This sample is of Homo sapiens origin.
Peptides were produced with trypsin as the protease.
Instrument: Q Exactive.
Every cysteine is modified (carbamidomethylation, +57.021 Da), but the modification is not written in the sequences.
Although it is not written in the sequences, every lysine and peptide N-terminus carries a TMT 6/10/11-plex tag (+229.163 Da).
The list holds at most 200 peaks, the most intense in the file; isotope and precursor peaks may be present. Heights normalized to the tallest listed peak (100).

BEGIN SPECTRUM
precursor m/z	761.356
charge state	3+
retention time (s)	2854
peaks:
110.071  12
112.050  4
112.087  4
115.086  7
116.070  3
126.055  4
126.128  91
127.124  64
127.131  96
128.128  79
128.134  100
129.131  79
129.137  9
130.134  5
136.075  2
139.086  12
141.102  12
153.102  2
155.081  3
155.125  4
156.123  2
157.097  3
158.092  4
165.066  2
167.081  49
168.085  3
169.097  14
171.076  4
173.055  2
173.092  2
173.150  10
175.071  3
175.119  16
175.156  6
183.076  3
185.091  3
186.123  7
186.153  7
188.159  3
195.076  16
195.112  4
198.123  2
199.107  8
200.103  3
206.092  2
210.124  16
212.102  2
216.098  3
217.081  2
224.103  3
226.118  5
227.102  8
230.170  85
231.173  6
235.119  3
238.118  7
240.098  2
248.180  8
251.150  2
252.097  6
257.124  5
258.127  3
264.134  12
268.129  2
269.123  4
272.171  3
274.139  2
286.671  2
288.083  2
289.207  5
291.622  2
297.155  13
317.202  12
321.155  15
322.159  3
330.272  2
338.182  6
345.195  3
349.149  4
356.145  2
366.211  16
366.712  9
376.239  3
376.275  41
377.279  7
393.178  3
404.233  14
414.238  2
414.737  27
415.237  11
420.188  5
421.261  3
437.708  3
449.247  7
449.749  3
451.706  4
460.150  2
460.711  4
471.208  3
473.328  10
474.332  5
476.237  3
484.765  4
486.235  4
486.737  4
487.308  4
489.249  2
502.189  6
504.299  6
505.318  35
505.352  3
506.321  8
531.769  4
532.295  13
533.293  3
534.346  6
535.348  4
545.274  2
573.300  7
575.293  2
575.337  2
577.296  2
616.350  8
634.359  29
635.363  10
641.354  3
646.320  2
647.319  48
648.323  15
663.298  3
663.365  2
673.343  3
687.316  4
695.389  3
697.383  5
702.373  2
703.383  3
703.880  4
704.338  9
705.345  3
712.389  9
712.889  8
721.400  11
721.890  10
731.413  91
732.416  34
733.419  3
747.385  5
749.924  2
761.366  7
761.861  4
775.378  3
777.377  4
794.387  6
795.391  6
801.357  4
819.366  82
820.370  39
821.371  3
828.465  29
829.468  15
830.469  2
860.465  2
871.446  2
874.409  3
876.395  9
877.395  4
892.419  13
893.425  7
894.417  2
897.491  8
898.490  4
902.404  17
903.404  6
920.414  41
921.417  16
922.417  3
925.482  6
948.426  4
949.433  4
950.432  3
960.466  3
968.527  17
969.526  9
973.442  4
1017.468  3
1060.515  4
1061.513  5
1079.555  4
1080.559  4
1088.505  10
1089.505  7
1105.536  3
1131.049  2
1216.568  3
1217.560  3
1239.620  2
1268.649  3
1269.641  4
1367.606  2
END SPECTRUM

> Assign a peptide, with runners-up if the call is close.
  SSQDGDTPAQAS[Phospho]PPEEK - secure, 99%

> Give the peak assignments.
376.275 y1
505.318 y2
634.359 y3
731.413 y4
366.211 y4 2+
828.465 y5
414.737 y5 2+
317.202 b1
404.233 b2
532.295 b3
647.319 b4
704.338 b5
819.366 b6
920.414 b7
1017.468 b8
1088.505 b9
1216.568 b10
487.308 y2-H2O
616.350 y3-H2O
897.491 y6-H3PO4
449.247 y6-H3PO4 2+
968.527 y7-H3PO4
484.765 y7-H3PO4 2+
687.316 b5-NH3
801.357 b6-H2O
902.404 b7-H2O
289.207 a1
376.239 a2
504.299 a3
892.419 a7
1060.515 a9
141.102 int PA-CO
169.097 int PA
173.055 int DG
195.112 int PP
199.107 int TP
200.103 int AQ
216.098 int SQ
217.081 int DT
227.102 int PE
288.083 int DGD
297.155 int PAQ
356.145 int PEE
230.170 whole tag
126.128 reporter
127.124 reporter
127.131 reporter
128.128 reporter
128.134 reporter
129.131 reporter
129.137 reporter
130.134 reporter
231.173 whole tag M+1
366.712 y4 2+ M+1
377.279 y1 M+1
415.237 y5 2+ M+1
449.749 y6-H3PO4 2+ M+1
506.321 y2 M+1
635.363 y3 M+1
648.323 b4 M+1
705.345 b5 M+1
732.416 y4 M+1
733.419 y4 M+2
820.370 b6 M+1
821.371 b6 M+2
829.468 y5 M+1
830.469 y5 M+2
893.425 a7 M+1
898.490 y6-H3PO4 M+1
903.404 b7-H2O M+1
921.417 b7 M+1
922.417 b7 M+2
969.526 y7-H3PO4 M+1
1089.505 b9 M+1

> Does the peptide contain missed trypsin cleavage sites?
There are none.

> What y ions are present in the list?
y1, y2, y3, y4 and y5.

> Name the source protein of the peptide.
Rho GTPase-activating protein 27 (ARHGAP27, Q6ZUM4), residues 455 to 471.